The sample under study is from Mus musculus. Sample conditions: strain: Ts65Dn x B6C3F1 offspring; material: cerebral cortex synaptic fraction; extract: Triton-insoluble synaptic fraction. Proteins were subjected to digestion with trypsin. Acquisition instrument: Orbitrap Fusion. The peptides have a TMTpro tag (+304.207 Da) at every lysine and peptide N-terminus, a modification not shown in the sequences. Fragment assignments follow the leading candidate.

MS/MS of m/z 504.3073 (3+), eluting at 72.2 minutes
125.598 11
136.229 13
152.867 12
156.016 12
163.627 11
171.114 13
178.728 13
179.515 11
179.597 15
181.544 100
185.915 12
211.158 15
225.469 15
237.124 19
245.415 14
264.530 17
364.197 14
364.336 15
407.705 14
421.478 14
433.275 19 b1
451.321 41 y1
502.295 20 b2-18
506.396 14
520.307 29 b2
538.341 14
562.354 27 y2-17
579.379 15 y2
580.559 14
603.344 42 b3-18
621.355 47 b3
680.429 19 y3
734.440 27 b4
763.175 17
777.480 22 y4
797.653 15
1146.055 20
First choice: QSTLPTQK
Est. probability: 0.99
Modifications: only the fixed ones
Monoisotopic mass: 1509.9012 Da
Error: -0.7 ppm
Matched intensity: 41%
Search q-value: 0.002
From protein: Connector enhancer of kinase suppressor of ras 2 (Cnksr2, Q80YA9)
Protein's organism: Mus musculus
Precursor neutral mass: 1509.900 Da